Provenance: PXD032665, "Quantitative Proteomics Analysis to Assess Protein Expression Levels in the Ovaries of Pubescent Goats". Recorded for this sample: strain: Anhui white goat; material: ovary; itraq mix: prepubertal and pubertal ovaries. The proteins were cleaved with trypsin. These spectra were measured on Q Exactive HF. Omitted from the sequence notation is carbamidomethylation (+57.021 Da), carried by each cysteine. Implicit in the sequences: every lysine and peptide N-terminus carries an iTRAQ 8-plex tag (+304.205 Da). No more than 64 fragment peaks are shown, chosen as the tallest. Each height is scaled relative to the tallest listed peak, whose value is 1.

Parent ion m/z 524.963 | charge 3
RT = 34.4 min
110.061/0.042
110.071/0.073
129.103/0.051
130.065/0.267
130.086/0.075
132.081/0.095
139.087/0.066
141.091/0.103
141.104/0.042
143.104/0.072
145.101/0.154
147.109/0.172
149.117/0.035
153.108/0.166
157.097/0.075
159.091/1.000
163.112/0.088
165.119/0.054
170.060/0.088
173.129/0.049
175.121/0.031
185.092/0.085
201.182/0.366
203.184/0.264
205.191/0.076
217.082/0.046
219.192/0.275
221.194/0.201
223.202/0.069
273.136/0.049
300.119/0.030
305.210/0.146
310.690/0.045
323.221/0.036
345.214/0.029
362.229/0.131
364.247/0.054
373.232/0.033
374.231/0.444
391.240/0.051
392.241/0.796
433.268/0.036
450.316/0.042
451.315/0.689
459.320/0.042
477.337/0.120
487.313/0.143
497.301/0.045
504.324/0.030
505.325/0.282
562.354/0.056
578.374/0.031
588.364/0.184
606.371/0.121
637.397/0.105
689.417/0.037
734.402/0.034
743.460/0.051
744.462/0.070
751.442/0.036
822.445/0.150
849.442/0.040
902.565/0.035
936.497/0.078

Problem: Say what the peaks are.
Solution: 159.091 W immonium; 217.082 internal TD; 305.210 cleaved tag; 310.690 y2-NH3++; 364.247 a1; 392.241 b1; 451.315 y1; 477.337 a2; 487.313 b2-H2O; 505.325 b2; 578.374 a3; 588.364 b3-H2O; 606.371 b3; 637.397 y2; 734.402 y3-NH3; 751.442 y3; 822.445 b5; 849.442 y4-NH3; 936.497 b6

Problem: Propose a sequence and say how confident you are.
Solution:
1) SITTDNWK [99%]

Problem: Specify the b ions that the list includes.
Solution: b1, b2, b3, b5 and b6.

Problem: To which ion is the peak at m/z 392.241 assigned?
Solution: m/z 392.241 is due to b1, that is, the first residue (S), charge 1+.

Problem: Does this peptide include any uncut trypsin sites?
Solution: None present.

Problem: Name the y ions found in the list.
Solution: y1, y2 and y3.